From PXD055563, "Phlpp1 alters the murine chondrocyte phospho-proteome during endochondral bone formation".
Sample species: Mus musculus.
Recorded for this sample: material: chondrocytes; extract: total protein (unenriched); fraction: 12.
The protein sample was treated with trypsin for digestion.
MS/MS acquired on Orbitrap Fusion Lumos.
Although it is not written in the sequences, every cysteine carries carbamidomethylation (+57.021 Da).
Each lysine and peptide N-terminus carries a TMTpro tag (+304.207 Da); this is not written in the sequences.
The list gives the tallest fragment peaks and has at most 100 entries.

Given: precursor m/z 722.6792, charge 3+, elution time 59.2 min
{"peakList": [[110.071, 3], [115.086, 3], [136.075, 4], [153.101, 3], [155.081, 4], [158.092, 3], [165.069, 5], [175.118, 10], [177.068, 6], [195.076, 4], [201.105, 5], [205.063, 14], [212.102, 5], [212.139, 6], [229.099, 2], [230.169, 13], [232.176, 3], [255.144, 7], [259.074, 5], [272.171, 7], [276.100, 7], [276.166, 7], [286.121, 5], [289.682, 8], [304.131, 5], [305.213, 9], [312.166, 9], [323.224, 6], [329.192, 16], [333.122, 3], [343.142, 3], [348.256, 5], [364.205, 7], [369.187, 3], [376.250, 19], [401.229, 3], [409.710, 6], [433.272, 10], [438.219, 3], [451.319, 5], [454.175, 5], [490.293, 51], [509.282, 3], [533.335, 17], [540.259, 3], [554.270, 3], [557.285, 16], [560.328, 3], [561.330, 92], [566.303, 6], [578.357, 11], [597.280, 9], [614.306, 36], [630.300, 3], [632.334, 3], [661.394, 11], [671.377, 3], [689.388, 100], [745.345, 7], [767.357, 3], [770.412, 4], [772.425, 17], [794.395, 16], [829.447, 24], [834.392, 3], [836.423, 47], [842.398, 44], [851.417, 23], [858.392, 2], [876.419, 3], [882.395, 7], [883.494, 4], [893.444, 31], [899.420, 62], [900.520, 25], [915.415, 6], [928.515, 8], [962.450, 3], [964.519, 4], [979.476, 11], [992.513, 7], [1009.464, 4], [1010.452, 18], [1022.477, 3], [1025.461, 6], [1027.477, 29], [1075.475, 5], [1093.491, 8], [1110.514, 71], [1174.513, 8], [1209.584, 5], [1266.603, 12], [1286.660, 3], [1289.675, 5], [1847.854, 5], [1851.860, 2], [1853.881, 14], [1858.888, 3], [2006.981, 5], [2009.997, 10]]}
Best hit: AGGAQM[Oxidation]GVM[Oxidation]QGPMGPMGPR
Estimated confidence: very high
Molecular formula: C82[13C]7H149N25[15N]2O27S4; Precursor error: -0.8 ppm; Explained intensity: 74%; Cleavages seen: 17 of 18; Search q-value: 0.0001; Source protein: Collagen alpha-1(II) chain (Col2a1, P28481); Location: 191-209; Organism: Mus musculus; Neutral mass: 2165.016 Da; Residues whose order the peaks leave open: P15-M16
Fragment ions: 155.081: internal-GP; 158.092: y1-NH3; 175.118: y1; 177.068: internal-M[Oxidation]G-CO; 201.105: internal-PM-CO; 205.063: internal-M[Oxidation]G; 229.099: internal-PM; 255.144: y2-NH3; 272.171: y2; 276.100: internal-QM[Oxidation]; 286.121: internal-GPM; 304.131: internal-M[Oxidation]GV; 305.213: intact tag; 312.166: y3-NH3; 329.192: y3; 333.122: internal-QM[Oxidation]G; 343.142: internal-GPMG; 348.256: a1; 376.250: b1; 433.272: b2; 490.293: b3; 533.335: a4; 540.259: y5-NH3; 557.285: y5; 561.330: b4; 597.280: y6-NH3; 614.306: y6; 661.394: a5; 671.377: b5-H2O; 689.388: b5; 745.345: y7; 772.425: b6-CH4SO; 829.447: b7-CH4SO; 836.423: b6; 842.398: y8; 876.419: b7-NH3; 882.395: y9-NH3; 893.444: b7; 899.420: y9; 928.515: b8-CH4SO; 964.519: a8; 992.513: b8; 1010.452: y10-NH3; 1027.477: y10; 1110.514: y11-CH4SO; 1174.513: y11; 1209.584: y12-CH4SO; 1266.603: y13-CH4SO